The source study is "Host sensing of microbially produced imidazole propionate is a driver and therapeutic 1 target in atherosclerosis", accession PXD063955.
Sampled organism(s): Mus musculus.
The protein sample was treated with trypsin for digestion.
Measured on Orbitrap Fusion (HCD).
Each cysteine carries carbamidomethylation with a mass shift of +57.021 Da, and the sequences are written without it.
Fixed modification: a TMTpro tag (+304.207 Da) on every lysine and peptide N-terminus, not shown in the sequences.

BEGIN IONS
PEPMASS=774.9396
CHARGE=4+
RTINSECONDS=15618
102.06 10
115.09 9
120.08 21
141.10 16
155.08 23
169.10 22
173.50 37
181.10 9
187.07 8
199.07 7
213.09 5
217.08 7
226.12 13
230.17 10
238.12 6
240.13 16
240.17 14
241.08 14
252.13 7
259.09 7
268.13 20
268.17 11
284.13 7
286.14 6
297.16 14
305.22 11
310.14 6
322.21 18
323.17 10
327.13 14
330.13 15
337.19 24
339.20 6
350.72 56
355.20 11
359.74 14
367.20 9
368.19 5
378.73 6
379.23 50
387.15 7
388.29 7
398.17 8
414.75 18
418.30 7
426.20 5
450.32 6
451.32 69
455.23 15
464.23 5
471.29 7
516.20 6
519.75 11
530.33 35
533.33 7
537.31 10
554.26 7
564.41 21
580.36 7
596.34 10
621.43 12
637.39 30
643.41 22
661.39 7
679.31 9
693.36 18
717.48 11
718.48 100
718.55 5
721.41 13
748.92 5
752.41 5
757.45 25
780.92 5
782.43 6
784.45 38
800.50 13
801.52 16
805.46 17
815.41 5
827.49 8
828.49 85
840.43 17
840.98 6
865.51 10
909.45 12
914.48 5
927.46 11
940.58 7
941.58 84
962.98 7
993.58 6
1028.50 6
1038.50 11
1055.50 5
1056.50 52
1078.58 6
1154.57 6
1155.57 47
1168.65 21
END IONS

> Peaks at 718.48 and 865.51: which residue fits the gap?
They sit 147.03 apart, and that matches methionine (M) with oxidation (residue mass 147.04).

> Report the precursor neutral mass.
From (m/z − 1.00728) × 4 we get 3095.729 Da.

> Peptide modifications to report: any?
Yes, this peptide carries oxidation on M22.

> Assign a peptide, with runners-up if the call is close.
GPAIGGALPGISIQGPEGNLQM[Oxidation]PGIK
Match confidence: 99%

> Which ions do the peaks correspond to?
451.32 y1 +K
564.41 y2 +I
621.43 y3 +G
718.48 y4 +P
359.74 y4++
865.51 y5 +M[Oxidation]
993.58 y6 +Q
752.41 y11++
780.92 y12++ +G
530.33 b3 +GPA
643.41 b4 +I
757.45 b6 +GG
828.49 b7 +A
941.58 b8 +L
801.52 y5-CH4SO
748.92 y12-CH4SO++
800.50 a7
268.17 internal-LPG
284.13 internal-GPE
339.20 internal-PAIG
355.20 internal-PGIS
398.17 internal-PEGN
596.34 internal-PGISIQ
102.06 Imm-E
305.22 intact tag
Apparently also in the isolation window: IDCFSEVPTSVFGEK (3+), giving b2 533.33, y2 580.36, y3 637.39, b3 693.36, y4 784.45, b4 840.43, b5 927.46, b6 1056.50, b7 1155.57, y8 1168.65